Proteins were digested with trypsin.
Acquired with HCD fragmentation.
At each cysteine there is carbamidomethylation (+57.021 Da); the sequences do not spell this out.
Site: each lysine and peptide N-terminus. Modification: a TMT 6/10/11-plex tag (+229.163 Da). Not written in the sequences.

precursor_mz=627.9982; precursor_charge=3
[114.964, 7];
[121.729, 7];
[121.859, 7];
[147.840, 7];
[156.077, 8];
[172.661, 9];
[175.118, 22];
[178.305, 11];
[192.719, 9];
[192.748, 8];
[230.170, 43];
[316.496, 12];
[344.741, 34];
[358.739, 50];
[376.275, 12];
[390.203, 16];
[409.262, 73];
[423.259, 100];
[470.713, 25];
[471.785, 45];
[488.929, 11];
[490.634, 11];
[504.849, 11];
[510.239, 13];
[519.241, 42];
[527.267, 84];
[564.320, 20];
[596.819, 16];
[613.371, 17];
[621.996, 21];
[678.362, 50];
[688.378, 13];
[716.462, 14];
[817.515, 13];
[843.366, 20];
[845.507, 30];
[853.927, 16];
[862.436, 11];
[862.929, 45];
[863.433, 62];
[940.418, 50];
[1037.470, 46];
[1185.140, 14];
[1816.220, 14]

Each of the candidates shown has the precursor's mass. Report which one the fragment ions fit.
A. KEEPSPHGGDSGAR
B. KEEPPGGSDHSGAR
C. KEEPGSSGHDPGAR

Chosen: B (KEEPPGGSDHSGAR).

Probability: 99%
Peak annotations: 175.118 [y1+], 390.203 [y4+], 527.267 [y5+], 843.366 [y9+], 940.418 [y10+], 470.713 [y10++], 1037.470 [y11+], 519.241 [y11++], 716.462 [b2+], 358.739 [b2++], 845.507 [b3+], 423.259 [b3++], 471.785 [b4++], 678.362 [b9++], 510.239 [y5-NH3+], 817.515 [a3+], 621.996 [prec-H2O+++], 230.170 [tag ion]